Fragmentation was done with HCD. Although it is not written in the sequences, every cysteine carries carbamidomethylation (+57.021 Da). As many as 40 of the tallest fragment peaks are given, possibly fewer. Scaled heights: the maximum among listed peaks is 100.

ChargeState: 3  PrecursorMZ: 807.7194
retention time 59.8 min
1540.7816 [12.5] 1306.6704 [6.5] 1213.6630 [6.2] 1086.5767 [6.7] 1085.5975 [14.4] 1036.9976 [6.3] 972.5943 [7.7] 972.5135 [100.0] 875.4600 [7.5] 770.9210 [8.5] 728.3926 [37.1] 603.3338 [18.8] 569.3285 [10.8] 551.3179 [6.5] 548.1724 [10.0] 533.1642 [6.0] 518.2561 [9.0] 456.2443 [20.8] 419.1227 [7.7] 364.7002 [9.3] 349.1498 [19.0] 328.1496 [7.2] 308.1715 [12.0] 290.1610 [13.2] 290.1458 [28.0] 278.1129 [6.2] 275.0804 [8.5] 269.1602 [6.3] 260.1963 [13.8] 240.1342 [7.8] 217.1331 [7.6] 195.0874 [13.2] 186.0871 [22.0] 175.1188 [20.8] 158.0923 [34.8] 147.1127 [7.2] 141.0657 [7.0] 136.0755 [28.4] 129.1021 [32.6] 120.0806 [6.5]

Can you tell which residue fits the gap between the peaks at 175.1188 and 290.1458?
The spacing comes out at 115.0270. That corresponds to aspartate (D), residue mass 115.0269.

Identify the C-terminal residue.
Arginine, written R.

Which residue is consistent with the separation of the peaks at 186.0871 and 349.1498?
Gap of 163.0627 observed, consistent with residue mass 163.0633 for tyrosine (Y).

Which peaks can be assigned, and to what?
* 175.1188 = y1 +R
* 290.1458 = y2 +D
* 518.2561 = y4 +ID
* 728.3926 = y6 +PI
* 364.7002 = y6++
* 875.4600 = y7 +F
* 972.5135 = y8 +P
* 1085.5975 = y9 +L
* 770.9210 = y13++
* 1036.9976 = y17++
* 186.0871 = b2 +NA
* 349.1498 = b3 +Y
* 158.0923 = a2
* 275.0804 = int(NC)
* 278.1129 = int(YN)
* 328.1496 = int(EPT)
* 419.1227 = int(CEE)
* 456.2443 = int(PTEK)
* 533.1642 = int(NCEE)
* 569.3285 = int(PTEKL)
* 120.0806 = immonium F
* 136.0755 = immonium Y

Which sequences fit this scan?
NAYNCEEPTEKLPFPIIDDR 0.99